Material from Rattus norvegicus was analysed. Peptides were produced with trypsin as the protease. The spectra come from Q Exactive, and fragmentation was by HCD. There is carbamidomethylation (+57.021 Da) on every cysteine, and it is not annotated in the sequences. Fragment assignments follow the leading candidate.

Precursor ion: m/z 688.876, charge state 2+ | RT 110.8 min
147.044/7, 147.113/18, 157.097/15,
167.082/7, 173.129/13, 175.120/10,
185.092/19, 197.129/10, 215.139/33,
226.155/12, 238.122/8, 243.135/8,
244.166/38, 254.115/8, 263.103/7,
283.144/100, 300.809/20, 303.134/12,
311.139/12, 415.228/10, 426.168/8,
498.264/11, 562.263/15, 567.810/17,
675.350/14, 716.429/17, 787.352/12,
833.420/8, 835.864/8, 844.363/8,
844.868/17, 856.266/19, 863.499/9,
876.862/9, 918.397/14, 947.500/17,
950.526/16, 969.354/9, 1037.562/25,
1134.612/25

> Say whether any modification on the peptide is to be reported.
Modifications to report: none.

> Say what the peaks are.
{"y1": 147.11, "y7": 716.43, "y8": 863.50, "y9": 950.53, "y10": 1037.56, "y11": 1134.61, "y11^2": 567.81, "b2": 243.14, "a2": 215.14}

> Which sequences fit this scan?
  ELPSSFGQLSALK [almost certain, 99%]